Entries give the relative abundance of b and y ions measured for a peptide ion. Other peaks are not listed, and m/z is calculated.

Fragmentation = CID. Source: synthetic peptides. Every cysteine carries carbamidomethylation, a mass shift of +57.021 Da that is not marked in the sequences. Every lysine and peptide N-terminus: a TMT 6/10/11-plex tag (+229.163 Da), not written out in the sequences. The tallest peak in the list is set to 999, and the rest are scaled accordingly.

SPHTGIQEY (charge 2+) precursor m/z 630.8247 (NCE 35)
182.081   10 <y1>
317.202   20 <b1>
411.737   120 <b6^2+>
414.255   30 <b2>
439.182   40 <y3>
475.766   559 <b7^2+>
540.288   999 <b8^2+>
551.314   170 <b3>
552.266   60 <y4>
609.288   70 <y5>
652.362   40 <b4>
709.383   40 <b5>
710.336   80 <y6>
822.467   230 <b6>
944.447   120 <y8>
950.526   30 <b7>

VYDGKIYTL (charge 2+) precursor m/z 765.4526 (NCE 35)
329.239   120 <b1>
492.302   60 <b2>
509.297   10 <y4>
511.308   170 <b5^2+>
567.850   370 <b6^2+>
607.329   999 <b3>
649.381   649 <b7^2+>
664.350   10 <b4>
699.905   490 <b8^2+>
866.555   20 <y5>
923.576   899 <y6>
1021.608   40 <b5>
1038.603   100 <y7>
1134.692   20 <b6>
1201.667   250 <y8>

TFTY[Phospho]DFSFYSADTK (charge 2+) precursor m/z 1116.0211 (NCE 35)
331.218   50 <b1>
376.276   350 <y1>
477.323   949 <y2>
478.286   280 <b2>
574.295   40 <y8^2+>
579.334   90 <b3>
592.350   160 <y3>
647.829   20 <y9^2+>
663.387   170 <y4>
705.343   30 <y10^2+>
750.419   350 <y5>
822.364   100 <b4>
826.858   60 <y11^2+>
877.382   40 <y12^2+>
913.483   470 <y6>
937.391   999 <b5>
950.916   110 <y13^2+>
1060.551   490 <y7>
1084.459   839 <b6>
1147.583   310 <y8>
1171.491   70 <b7>
1294.652   999 <y9>
1318.559   110 <b8>
1409.679   160 <y10>
1481.623   280 <b9>
1568.655   40 <b10>
1639.692   60 <b11>
1652.708   70 <y11>
1753.756   130 <y12>
1754.719   599 <b12>
1855.766   100 <b13>
1900.824   130 <y13>

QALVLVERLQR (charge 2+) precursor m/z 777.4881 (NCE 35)
358.229   437 <b1>
416.262   500 <y3>
429.266   437 <b2>
542.350   687 <b3>
569.861   250 <b8^2+>
572.363   937 <y4>
598.877   125 <y10^2+>
626.403   125 <b9^2+>
641.418   749 <b4>
690.432   812 <b10^2+>
701.405   125 <y5>
754.502   812 <b5>
800.474   125 <y6>
853.571   500 <b6>
913.558   250 <y7>
982.613   999 <b7>
1012.626   187 <y8>
1125.710   125 <y9>
1138.715   187 <b8>
1196.747   187 <y10>
1251.799   62 <b9>
1379.857   812 <b10>

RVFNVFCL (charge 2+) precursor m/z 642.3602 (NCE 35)
292.133   240 <y2>
373.729   170 <b4^2+>
386.271   110 <b1>
423.263   210 <b5^2+>
439.201   100 <y3>
485.340   70 <b2>
496.798   629 <b6^2+>
538.269   40 <y4>
576.813   999 <b7^2+>
632.408   290 <b3>
746.451   150 <b4>
845.519   320 <b5>
898.449   20 <y7>
992.588   549 <b6>
1152.619   20 <b7>

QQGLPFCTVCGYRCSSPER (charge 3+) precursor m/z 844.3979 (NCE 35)
358.229   143 <b1>
401.214   125 <y3>
486.287   125 <b2>
488.246   54 <y4>
527.740   36 <y8^2+>
543.309   250 <b3>
556.251   36 <y9^2+>
575.278   54 <y5>
636.266   71 <y10^2+>
656.393   606 <b4>
685.801   125 <y11^2+>
735.309   178 <y6>
736.324   89 <y12^2+>
753.446   214 <b5>
816.340   624 <y13^2+>
889.874   36 <y14^2+>
891.410   36 <y7>
898.942   161 <b13^2+>
900.514   178 <b6>
938.400   482 <y15^2+>
978.958   178 <b14^2+>
994.942   107 <y16^2+>
1022.474   89 <b15^2+>
1023.453   464 <y17^2+>
1054.474   54 <y8>
1060.545   89 <b7>
1065.990   232 <b16^2+>
1087.482   196 <y18^2+>
1111.495   36 <y9>
1161.592   18 <b8>
1179.037   999 <b18^2+>
1260.661   54 <b9>
1420.691   18 <b10>